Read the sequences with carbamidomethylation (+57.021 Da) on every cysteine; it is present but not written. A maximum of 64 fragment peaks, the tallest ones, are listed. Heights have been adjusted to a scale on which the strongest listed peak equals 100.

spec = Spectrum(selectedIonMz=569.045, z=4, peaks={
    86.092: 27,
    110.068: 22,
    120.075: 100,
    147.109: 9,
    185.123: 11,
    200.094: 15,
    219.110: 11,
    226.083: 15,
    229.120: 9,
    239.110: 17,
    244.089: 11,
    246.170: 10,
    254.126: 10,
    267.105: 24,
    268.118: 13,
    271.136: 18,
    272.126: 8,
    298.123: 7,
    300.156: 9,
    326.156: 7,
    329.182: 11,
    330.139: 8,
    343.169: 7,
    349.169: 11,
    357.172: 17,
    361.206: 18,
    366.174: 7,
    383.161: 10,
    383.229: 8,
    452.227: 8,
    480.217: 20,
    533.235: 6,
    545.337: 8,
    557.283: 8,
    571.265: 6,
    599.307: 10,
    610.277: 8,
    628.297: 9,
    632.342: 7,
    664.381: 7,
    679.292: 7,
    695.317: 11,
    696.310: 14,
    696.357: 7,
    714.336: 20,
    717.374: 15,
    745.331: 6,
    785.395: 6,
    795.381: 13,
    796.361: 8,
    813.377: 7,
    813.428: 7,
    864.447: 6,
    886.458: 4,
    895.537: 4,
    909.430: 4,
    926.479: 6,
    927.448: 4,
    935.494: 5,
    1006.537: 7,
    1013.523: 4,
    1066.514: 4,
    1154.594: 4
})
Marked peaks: 147.109 = y1 | 361.206 = y3 | 545.337 = y5 | 717.374 = y7 | 864.447 = y8 | 935.494 = y9 | 1006.537 = y10 | 267.105 = b2 | 366.174 = b3 | 480.217 = b4 | 813.377 = b7 | 696.310 = b6-18 | 795.381 = b7-18 | 796.361 = b7-17 | 1066.514 = b10-17 | 696.357 = b14-18^2 | 239.110 = a2 | 785.395 = a7 | 244.089 = int GDA | 271.136 = int AQA | 300.156 = int DAI | 357.172 = int GDAI | 110.068 = imm H
Best match: HEVNFSVAQAALAAFGDAIDVK (prob. 0.90)
PTMs: none
Calculated monoisotopic mass: 2272.1488 Da
Explained intensity: 38%
Cleavages seen: 11 of 21
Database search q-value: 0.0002
Order not shown by the fragments: H1-E2, F5-V7, A8-L12, G16-D17, A18-I19, D20-V21

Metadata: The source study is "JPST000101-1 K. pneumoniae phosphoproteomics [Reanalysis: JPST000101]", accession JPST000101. Sample organism: Klebsiella pneumoniae. The sample: extract: phosphopeptide enrichment. Protease used: trypsin. The mass spectrometer was TripleTOF 5600.